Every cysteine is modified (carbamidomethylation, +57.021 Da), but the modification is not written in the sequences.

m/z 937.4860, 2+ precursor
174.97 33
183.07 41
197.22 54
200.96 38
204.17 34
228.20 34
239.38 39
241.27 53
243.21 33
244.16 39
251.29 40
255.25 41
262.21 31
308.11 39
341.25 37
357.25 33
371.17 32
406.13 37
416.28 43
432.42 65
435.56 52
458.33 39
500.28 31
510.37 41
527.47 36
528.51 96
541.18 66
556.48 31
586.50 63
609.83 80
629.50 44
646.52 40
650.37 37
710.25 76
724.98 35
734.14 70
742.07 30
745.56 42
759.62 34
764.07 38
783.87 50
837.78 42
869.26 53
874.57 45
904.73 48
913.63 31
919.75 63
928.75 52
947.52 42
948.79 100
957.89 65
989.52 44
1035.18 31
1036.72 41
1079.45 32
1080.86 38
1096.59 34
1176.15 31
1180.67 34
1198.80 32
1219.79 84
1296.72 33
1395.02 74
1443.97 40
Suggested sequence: GGEIQVALASATFPEEVR, 90%
Molecular formula: C82H132N22O28 | Monoisotopic mass: 1872.9581 Da | Explained intensity: 13% | Bond coverage: 5 of 17 | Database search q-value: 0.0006 | Protein: RNA helicase (DR_0335, Q9RXH8) | Taxon: Deinococcus radiodurans | Measured neutral mass: 1872.957 Da | Residues whose order the peaks leave open: G1-E3, Q5-A7, L8-S10, A11-F13, P14-R18
Fragment annotation: b3 = 244.16, b4 = 357.25, y5 = 629.50, y14^2 = 759.62, p-H2O^2 = 928.75, y8 = 948.79, y11 = 1219.79

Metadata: The digesting enzyme was trypsin. How were the ions fragmented? By HCD. Fragment m/z values are accurate only to about 0.5.